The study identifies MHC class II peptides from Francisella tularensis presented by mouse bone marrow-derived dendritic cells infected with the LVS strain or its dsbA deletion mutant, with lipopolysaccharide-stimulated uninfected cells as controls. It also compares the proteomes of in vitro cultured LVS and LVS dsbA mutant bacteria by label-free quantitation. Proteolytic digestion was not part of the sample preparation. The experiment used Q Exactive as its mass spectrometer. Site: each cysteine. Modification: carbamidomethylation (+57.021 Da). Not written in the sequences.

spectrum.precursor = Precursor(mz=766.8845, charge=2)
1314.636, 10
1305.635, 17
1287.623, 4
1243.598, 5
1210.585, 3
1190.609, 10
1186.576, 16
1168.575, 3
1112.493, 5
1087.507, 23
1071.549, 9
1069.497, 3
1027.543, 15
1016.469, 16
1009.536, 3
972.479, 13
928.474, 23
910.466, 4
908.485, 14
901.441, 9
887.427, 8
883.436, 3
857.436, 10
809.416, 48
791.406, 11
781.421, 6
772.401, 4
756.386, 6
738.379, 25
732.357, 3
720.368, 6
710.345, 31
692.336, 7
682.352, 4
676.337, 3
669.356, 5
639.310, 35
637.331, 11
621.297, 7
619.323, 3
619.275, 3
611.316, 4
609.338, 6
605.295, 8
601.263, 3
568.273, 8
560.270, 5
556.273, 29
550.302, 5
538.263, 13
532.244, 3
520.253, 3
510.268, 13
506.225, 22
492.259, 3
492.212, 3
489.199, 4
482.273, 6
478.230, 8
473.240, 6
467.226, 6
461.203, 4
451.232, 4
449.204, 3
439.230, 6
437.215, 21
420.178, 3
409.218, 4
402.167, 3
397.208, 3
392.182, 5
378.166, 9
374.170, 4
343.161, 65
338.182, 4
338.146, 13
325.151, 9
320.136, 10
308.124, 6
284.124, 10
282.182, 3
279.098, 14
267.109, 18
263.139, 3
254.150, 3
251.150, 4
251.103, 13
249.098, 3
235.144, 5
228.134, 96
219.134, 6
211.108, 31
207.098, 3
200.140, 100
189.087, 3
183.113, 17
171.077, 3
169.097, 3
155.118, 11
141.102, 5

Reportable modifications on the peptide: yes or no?
No, there is none to report.

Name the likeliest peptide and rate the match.
NLDYVATSIHEAVT, 0.99

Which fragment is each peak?
- TS-H2O internal, 171.077
- TS internal, 189.087
- a2, 200.140
- b2-NH3, 211.108
- y2, 219.134
- b2, 228.134
- YV-CO internal, 235.144
- HE-H2O internal, 249.098
- DY-CO internal, 251.103
- IH internal, 251.150
- YV internal, 263.139
- HE internal, 267.109
- DY internal, 279.098
- HEA-H2O internal, 320.136
- b3-H2O, 325.151
- HEA internal, 338.146
- SIH internal, 338.182
- b3, 343.161
- DYV internal, 378.166
- LDY internal, 392.182
- HEAV internal, 437.215
- TSIH internal, 439.230
- DYVA internal, 449.204
- IHEA internal, 451.232
- SIHE internal, 467.226
- a4, 478.230
- b4-NH3, 489.199
- b4, 506.225
- y5-H2O, 538.263
- y5, 556.273
- b5, 605.295
- y6, 669.356
- b6, 676.337
- y7-H2O, 738.379
- y7, 756.386
- y8, 857.436
- y9-H2O, 910.466
- y9, 928.474
- y10-H2O, 1009.536
- y10, 1027.543
- y11, 1190.609
- b11, 1243.598
- y12-H2O, 1287.623
- y12, 1305.635
- b12, 1314.636

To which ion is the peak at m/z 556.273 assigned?
m/z 556.273 is labelled y5, which refers to the last 5 residues (HEAVT), charge 1+.

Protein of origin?
Aspartate aminotransferase, cytoplasmic (Got1, P05201, Mus musculus), residues 397 to 410.

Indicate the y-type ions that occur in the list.
y2, y5, y6, y7, y8, y9, y10, y11 and y12.

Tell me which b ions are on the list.
b2, b3, b4, b5, b6, b11 and b12.